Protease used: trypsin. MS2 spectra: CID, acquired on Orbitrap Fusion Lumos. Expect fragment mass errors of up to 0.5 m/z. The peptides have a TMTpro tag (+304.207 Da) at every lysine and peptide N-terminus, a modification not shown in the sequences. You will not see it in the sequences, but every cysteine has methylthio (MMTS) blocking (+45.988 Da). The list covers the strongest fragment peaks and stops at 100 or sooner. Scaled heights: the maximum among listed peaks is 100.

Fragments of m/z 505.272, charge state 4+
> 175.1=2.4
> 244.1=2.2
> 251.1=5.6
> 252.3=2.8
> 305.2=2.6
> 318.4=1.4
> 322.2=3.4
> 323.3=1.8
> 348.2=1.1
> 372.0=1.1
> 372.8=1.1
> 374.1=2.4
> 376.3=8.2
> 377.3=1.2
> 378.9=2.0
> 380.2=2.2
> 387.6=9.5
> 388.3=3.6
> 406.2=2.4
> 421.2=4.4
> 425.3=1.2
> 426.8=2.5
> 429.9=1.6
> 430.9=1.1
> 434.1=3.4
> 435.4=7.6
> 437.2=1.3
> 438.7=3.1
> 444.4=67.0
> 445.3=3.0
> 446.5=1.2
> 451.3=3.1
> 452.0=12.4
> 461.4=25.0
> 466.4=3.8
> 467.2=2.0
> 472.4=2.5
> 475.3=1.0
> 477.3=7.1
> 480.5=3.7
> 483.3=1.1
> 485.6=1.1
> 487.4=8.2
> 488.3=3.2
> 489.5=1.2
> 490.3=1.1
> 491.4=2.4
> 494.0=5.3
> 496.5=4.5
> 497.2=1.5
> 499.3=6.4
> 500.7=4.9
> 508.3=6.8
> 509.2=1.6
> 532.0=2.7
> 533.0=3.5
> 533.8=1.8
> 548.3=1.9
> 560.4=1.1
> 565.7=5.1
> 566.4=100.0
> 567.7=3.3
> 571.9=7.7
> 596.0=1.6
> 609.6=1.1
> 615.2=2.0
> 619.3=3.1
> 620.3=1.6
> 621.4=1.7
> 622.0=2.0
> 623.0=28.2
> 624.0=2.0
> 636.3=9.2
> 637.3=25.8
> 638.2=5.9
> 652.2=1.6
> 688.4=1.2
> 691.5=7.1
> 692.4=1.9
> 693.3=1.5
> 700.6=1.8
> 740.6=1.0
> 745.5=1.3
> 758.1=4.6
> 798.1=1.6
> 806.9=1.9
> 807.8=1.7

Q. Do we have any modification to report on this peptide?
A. No modification to report.

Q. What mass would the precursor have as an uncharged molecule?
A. 2017.059 Da, i.e. (m/z − 1.00728) × 4.

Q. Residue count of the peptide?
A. 14 residues.

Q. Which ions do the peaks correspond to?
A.
y1 175.1
y2 322.2
y3 421.2
y4 508.3
y5 637.3
y6^2 387.6
y7^2 444.4
b1 406.2
b7^2 566.4
b8^2 623.0
b9^2 691.5
b9^3 461.4
y5-H2O 619.3
y4+i 509.2
y5-H2O+i 620.3
y5+i 638.2

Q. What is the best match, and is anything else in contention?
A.
- TPLERDDLHESVFR (0.99)

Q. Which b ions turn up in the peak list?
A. b1, b7, b8 and b9.

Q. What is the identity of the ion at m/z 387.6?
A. m/z 387.6 is labelled y6^2, which refers to the last 6 residues (HESVFR), charge 2+.

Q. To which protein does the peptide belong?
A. Dystonin (DST, Q03001), residues 1092 to 1105.